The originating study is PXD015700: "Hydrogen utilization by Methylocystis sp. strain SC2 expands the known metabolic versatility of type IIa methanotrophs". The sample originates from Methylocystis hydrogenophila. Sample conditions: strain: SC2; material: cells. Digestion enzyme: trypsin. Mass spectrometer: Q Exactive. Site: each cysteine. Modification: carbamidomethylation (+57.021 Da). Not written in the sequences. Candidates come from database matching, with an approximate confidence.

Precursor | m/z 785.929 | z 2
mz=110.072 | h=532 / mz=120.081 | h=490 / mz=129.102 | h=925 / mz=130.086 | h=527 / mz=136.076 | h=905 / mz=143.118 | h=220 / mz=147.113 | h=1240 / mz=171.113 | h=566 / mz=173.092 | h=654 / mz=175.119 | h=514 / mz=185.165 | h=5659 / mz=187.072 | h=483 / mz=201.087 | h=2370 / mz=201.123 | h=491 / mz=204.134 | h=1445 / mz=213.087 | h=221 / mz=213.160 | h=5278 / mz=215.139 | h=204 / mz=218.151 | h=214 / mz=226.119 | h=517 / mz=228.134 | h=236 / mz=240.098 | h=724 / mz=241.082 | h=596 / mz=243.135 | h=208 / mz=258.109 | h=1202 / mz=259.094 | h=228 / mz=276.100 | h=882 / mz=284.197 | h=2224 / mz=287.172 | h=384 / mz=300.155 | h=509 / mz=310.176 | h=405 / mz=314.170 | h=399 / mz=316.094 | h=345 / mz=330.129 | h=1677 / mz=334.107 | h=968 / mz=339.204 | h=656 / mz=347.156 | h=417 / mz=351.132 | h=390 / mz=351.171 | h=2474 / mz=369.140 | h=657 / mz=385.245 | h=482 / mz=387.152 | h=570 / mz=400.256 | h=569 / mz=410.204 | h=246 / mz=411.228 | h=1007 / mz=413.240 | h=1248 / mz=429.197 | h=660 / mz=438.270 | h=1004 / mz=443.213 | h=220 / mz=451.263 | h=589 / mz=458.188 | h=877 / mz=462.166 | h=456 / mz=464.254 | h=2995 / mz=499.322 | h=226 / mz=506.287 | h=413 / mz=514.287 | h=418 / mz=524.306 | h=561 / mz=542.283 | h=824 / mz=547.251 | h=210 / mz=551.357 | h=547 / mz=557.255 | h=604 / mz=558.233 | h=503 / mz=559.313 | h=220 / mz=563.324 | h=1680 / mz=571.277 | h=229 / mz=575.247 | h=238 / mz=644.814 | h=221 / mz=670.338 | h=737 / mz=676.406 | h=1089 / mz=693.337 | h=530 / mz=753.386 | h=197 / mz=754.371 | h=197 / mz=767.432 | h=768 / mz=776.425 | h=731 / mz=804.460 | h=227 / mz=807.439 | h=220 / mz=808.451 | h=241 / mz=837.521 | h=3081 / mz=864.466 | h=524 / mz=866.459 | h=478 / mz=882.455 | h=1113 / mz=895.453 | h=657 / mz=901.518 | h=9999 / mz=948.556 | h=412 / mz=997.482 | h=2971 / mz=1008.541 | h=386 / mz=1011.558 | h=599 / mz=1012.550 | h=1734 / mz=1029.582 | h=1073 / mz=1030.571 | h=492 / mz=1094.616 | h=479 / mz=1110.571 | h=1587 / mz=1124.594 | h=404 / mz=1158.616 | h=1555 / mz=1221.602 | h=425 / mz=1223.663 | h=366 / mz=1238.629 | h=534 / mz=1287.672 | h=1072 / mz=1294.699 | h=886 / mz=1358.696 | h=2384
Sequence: IVAEEQPQLVIM(ox)GK
Reliability: 99%
Mods: oxidation on M12
Chemical formula: C69H119N17O22S
Share of listed intensity explained: 73%
Bonds covered: 12 of 13
Neutral mass: 1569.843 Da
Order not fixed by the main ion series: I1-V2
Peak identities: [(129.102, "y1-H2O+"), (130.086, "y1-NH3+"), (143.118, "internal VA-CO"), (147.113, "y1+"), (171.113, "internal VA"), (173.092, "internal AE-CO"), (185.165, "a2+"), (201.087, "internal AE"), (204.134, "y2+"), (213.160, "b2+"), (226.119, "internal QP"), (240.098, "internal EQ-H2O"), (241.082, "internal EE-H2O"), (258.109, "internal EQ"), (259.094, "internal EE"), (284.197, "b3+"), (287.172, "y3-CH4SO+"), (300.155, "internal VAE"), (330.129, "internal AEE"), (339.204, "internal PQL"), (351.171, "y3+"), (369.140, "internal EEQ-H2O"), (385.245, "a4+"), (387.152, "internal EEQ"), (400.256, "y4-CH4SO+"), (413.240, "b4+"), (429.197, "internal VAEE"), (438.270, "internal PQLV"), (451.263, "y8++"), (458.188, "internal AEEQ"), (464.254, "y4+"), (499.322, "y5-CH4SO+"), (514.287, "a5+"), (542.283, "b5+"), (551.357, "internal PQLVI"), (563.324, "y5+"), (670.338, "b6+"), (676.406, "y6+"), (804.460, "y7+"), (837.521, "y8-CH4SO+"), (895.453, "b8+"), (901.518, "y8+"), (1008.541, "b9+"), (1012.550, "y9-NH3+"), (1029.582, "y9+"), (1094.616, "y10-CH4SO+"), (1158.616, "y10+"), (1223.663, "y11-CH4SO+"), (1287.672, "y11+"), (1294.699, "y12-CH4SO+"), (1358.696, "y12+")]